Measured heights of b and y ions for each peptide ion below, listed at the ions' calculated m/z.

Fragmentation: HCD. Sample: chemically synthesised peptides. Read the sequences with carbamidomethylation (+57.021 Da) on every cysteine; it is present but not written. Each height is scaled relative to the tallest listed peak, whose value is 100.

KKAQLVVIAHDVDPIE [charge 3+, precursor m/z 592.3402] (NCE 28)
129.102	2	b2 2+
148.060	45	y1
257.197	1	b2
261.145	2	y2
285.192	1	b5 2+
328.234	1	b3
334.726	2	b6 2+
358.197	5	y3
384.261	1	b7 2+
440.803	1	b8 2+
456.293	1	b4
544.851	2	b10 2+
569.377	1	b5
602.364	5	b11 2+
651.898	6	b12 2+
668.445	2	b6
709.412	100	b13 2+
757.938	62	b14 2+
767.514	2	b7
814.480	32	b15 2+
880.598	1	b8
895.416	1	y8
951.635	1	b9
1008.500	1	y9
1107.568	1	y10
1302.789	1	b12
1417.816	1	b13

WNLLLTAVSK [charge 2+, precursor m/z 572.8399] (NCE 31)
147.113	40	y1
234.145	31	y2
301.130	78	b2
333.213	11	y3
404.250	11	y4
414.214	37	b3
505.298	17	y5
618.382	100	y6
731.466	82	y7
844.550	72	y8
958.593	45	y9

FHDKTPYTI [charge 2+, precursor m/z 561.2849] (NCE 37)
132.102	24	y1
233.150	42	y2
285.135	100	b2
363.682	10	b6 2+
400.162	28	b3
445.214	4	b7 2+
487.751	9	y8 2+
493.266	15	y4
528.257	15	b4
629.304	27	b5
722.408	3	y6
837.435	7	y7
889.420	5	b7

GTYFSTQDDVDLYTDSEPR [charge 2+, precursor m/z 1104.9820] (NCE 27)
272.172	65	y2
322.140	39	b3
488.246	35	y4
603.273	32	y5
704.321	100	y6
867.384	72	y7
980.468	71	y8
1095.495	89	y9
1194.564	22	y10
1309.591	26	y11
1424.618	87	y12
1552.676	45	y13
1653.724	36	y14
1740.756	49	y15

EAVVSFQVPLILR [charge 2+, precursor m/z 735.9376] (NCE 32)
175.119	9	y1
201.087	73	b2
288.203	8	y2
300.155	62	b3
399.224	7	b4
401.287	3	y3
419.779	1	y7 2+
486.256	3	b5
493.313	1	y8 2+
514.371	2	y4
586.364	1	y10 2+
611.424	77	y5
633.324	1	b6
710.492	34	y6
761.383	2	b7
838.551	43	y7
860.451	1	b8
985.619	38	y8
1072.651	100	y9
1171.720	38	y10
1270.788	3	y11

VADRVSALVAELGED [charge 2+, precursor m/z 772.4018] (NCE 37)
134.045	10	y1
171.113	26	b2
263.087	10	y2
286.140	3	b3
320.109	12	y3
406.735	14	b8 2+
433.193	14	y4
442.241	12	b4
456.269	12	b9 2+
491.788	4	b10 2+
541.309	3	b5
556.309	2	b11 2+
562.235	2	y5
628.341	3	b6
699.378	24	b7
812.462	86	b8
911.531	61	b9
982.568	40	b10
1111.611	100	b11
1224.695	10	b12
1281.716	10	b13

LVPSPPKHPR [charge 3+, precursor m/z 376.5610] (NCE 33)
175.119	30	y1
213.160	9	b2
269.166	5	y4 2+
272.172	16	y2
317.693	19	y5 2+
366.219	100	y6 2+
409.231	10	y3
409.735	14	y7 2+
458.262	10	y8 2+
537.326	6	y4
634.378	34	y5
731.431	24	y6
818.463	9	y7